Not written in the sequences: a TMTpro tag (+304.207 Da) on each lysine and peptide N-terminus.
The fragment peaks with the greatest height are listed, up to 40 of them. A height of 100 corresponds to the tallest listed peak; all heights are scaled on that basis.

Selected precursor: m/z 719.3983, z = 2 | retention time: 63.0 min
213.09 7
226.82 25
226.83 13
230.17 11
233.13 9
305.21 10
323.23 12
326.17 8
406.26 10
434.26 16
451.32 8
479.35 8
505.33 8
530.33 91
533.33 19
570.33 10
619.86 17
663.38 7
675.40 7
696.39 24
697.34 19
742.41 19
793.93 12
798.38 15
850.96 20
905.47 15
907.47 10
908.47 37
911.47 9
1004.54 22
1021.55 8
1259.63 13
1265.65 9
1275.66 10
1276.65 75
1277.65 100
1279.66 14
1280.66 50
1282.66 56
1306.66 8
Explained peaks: y4 530.33 | y6 +PD 742.41 | y7 +Y 905.47 | y8 +V 1004.54 | b1 +E 434.26 | b2 +V 533.33 | b3 +Y 696.39 | b5 +PD 908.47 | b6 +I 1021.55 | a1 406.26 | a2 505.33 | int. PDI 326.17 | whole tag 305.21
Proposed peptides:
1. EVYPDIIER - near certain
Modifications: only the fixed ones; Formula: C59[13C]7H105N13[15N]2O20; Matched intensity: 34%; Measured neutral mass: 1436.782 Da

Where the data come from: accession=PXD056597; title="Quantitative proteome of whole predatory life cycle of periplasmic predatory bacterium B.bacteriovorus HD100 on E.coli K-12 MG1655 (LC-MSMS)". The sample comes from Bdellovibrio bacteriovorus HD100. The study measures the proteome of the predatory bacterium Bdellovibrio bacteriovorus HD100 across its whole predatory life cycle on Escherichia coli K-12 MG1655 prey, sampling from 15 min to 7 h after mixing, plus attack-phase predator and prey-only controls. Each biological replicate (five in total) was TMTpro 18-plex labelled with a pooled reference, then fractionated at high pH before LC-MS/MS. Recorded for this sample: strain: HD100 and K-12 MG1655; material: cell pellet; genotype: wild type; medium: Ca/HEPES buffer. The proteins underwent trypsin digestion. Data acquired on Orbitrap Fusion Lumos.